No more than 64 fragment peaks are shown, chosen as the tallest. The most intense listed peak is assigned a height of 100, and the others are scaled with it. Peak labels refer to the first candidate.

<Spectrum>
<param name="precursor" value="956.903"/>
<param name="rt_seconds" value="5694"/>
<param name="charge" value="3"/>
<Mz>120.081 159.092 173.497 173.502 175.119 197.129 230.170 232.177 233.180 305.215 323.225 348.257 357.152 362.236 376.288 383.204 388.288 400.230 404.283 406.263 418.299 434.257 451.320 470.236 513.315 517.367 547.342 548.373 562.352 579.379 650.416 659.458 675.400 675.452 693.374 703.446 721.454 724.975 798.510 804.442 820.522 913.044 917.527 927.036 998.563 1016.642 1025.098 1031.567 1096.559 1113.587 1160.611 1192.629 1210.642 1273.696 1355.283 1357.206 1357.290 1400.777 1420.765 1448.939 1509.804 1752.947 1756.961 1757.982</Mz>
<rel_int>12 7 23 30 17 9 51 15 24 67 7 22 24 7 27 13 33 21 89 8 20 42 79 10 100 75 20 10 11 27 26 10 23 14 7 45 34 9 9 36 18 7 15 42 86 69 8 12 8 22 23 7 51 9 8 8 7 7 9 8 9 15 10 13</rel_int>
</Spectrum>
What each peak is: 451.32 is y1 +K(+304.21), 579.38 is y2 +Q, 650.42 is y3 +A, 721.45 is y4 +A, 820.52 is y5 +V, 1016.64 is y7 +PV, 1448.94 is y8 +K(+304.21), 724.98 is y8 2+, 798.51 is y9 2+ +F, 434.26 is b1 +(+304.21)-E, 547.34 is b2 +L, 675.40 is b3 +Q, 804.44 is b4 +E, 917.53 is b5 +L, 1031.57 is b6 +N, 1160.61 is b7 +E, 1273.70 is b8 +L, 1420.77 is b9 +F, 927.04 is b10 2+ +K(+304.21), 1025.10 is b12 2+ +PV, 562.35 is y2-NH3, 703.45 is y4-H2O, 406.26 is a1, 120.08 is imm(F), 305.22 is cleaved tag
First choice: (+304.21)-ELQELNELFK(+304.21)PVVAAQK(+304.21), high
Elemental formula: C113[13C]21H221N25[15N]6O36
Order not shown by the fragments: P11-V12

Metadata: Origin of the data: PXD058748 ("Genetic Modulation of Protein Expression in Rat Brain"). The sample material stems from Rattus norvegicus. Sample conditions: material: whole brain. The sample was digested using trypsin. Mass spectrometer Orbitrap Fusion, fragmentation HCD.